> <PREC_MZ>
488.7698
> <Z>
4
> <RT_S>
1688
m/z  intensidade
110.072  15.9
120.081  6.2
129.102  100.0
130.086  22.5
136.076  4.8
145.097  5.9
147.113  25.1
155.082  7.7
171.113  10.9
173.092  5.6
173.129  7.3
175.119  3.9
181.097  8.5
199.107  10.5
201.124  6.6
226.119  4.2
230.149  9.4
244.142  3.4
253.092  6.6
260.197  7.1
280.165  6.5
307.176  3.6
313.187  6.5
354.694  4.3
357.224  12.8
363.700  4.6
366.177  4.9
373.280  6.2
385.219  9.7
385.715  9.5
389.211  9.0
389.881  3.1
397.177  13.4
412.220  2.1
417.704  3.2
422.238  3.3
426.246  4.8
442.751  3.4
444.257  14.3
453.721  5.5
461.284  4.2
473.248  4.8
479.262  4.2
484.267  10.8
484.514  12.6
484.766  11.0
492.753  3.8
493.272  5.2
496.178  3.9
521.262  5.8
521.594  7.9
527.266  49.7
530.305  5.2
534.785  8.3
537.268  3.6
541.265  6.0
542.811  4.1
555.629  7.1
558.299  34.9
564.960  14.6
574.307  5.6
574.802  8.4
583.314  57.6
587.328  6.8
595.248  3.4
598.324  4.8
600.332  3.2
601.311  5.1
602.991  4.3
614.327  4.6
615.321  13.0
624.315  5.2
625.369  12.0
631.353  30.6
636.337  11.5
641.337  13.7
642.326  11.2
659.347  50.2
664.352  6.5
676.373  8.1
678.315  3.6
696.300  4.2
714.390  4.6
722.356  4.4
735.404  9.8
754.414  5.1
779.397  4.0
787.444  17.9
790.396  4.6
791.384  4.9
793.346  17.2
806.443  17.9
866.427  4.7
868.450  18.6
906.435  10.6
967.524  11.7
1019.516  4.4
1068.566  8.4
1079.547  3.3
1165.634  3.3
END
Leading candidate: RSLSNTKPTVNEHDLLK (very high)
Calculated monoisotopic mass: 1951.0487 Da | Mass error: +0.7 ppm | Bond coverage: 14 of 16 | Source protein: Vacuolar protein sorting-associated protein 4B (VPS4B, O75351) | Species: Homo sapiens | Observed mass: 1951.050 Da
Ion assignments: 129.102 is y1-H2O+, 583.314 is y10++, 659.347 is b6+, 527.266 is b14+++, 558.299 is b5+, 631.353 is a6+, 147.113 is y1+, 130.086 is y1-NH3+, 868.450 is y7+, 787.444 is b7+, 110.072 is immonium H, 564.960 is b15+++, 444.257 is b4+, 641.337 is b6-H2O+, 357.224 is b3+, 484.514 is precursor-NH3++++, 625.369 is y5+, 967.524 is y8+, 642.326 is b6-NH3+, 484.766 is b9-NH3++, 171.113 is int PT-CO, 484.267 is y8++, 199.107 is int PT, 385.219 is b7-H2O++, 385.715 is b7-NH3++, 230.149 is int TK, 389.211 is y10+++, 181.097 is int PT-H2O, 574.802 is y10-NH3++, 1068.566 is y9+, 534.785 is y9++, 173.129 is int SL-CO, 260.197 is y2+, 253.092 is int HD, 201.124 is int SL, 313.187 is y5++, 664.352 is b12++, 373.280 is y3+, 541.265 is int PTVNE, 574.307 is y10-H2O++, 493.272 is b9++, 530.305 is a5+, 754.414 is y6+, 366.177 is int HDL, 426.246 is b4-H2O+, 790.396 is b14++, 479.262 is int HDLL, 542.811 is b10++, 496.178 is int NEHD, 442.751 is b8++, 244.142 is b2+, 1165.634 is y10+, 412.220 is int PTVN

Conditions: The sample was prepared from Homo sapiens. Note that fragmentation was by HCD.